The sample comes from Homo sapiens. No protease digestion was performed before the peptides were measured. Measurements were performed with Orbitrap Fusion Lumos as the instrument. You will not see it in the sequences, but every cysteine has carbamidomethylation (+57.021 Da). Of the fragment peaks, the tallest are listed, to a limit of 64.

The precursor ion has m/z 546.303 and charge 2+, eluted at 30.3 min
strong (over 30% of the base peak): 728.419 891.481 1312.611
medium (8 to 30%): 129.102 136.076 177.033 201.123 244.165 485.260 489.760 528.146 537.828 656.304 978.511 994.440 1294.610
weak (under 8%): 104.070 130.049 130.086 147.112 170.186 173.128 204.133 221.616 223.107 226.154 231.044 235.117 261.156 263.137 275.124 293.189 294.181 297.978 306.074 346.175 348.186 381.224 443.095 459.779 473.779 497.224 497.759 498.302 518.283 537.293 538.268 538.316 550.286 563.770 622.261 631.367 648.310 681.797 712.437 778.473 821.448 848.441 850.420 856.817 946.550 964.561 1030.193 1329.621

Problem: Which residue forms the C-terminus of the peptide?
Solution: It is lysine (K).

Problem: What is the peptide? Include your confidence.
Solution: ISYPLHHPK
Certainty: 99%

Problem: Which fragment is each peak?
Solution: 147.11 is y1, 244.17 is y2, 381.22 is y3, 518.28 is y4, 631.37 is y5, 728.42 is y6, 891.48 is y7, 978.51 is y8, 489.76 is y8 2+, 201.12 is b2, 848.44 is b7, 129.10 is y1-H2O, 130.09 is y1-NH3, 226.15 is y2-H2O, 346.18 is b3-H2O, 173.13 is a2, 537.29 is prec-H2O 2+, 235.12 is int(HP), 275.12 is int(HH), 485.26 is int(PLHH), 136.08 is imm Y

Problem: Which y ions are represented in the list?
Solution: y1, y2, y3, y4, y5, y6, y7 and y8.

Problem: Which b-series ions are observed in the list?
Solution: b2 and b7.

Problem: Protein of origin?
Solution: Testis-expressed protein 30 (TEX30, Q5JUR7), residues 130 to 138.

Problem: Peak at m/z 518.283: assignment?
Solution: The peak at m/z 518.283 is the ion y4, which here means the last 4 residues (HHPK), charge 1+.